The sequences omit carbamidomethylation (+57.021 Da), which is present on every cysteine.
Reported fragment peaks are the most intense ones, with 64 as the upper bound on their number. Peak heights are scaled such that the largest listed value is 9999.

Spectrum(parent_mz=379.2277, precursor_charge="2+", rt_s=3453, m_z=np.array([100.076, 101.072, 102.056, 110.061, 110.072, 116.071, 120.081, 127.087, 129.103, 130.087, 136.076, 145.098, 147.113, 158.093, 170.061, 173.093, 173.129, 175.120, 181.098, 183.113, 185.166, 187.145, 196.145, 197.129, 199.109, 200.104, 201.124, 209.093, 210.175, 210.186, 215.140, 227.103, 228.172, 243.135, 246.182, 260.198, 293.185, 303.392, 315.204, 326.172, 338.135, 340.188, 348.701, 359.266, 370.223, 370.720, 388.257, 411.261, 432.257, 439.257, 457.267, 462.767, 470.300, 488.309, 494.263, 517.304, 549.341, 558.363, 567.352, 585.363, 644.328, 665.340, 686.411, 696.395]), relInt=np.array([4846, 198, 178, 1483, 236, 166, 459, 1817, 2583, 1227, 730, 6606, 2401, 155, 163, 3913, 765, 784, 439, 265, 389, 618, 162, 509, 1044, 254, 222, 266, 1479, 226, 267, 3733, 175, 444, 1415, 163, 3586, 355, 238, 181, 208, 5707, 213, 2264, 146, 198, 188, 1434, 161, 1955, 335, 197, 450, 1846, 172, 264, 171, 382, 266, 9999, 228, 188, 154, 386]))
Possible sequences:
1. ATPELVK (near certain)
Calculated monoisotopic mass: 756.4382 Da; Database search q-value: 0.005; Neutral mass: 756.441 Da; Peptide ends: one end was not made by the enzyme; Residues whose order the peaks leave open: none
Interpreted peaks: 585.363: y5, 145.098: a2, 340.188: PEL internal, 173.093: b2, 227.103: PE internal, 293.185: y5++, 129.103: y1-H2O, 147.113: y1, 359.266: y3, 439.257: PELV internal, 488.309: y4, 246.182: y2, 130.087: y1-NH3, 199.109: TP internal, 470.300: y4-H2O, 243.135: EL internal, 181.098: TP-H2O internal, 215.140: EL-CO internal, 567.352: y5-H2O, 209.093: PE-H2O internal, 102.056: immonium E, 228.172: y2-H2O, 494.263: b5-H2O, 686.411: y6, 370.223: precursor-H2O++

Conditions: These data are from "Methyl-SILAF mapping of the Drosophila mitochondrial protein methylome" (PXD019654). Sample organism: Drosophila melanogaster. Enzymatic digestion was performed using trypsin. The spectra were recorded with HCD fragmentation.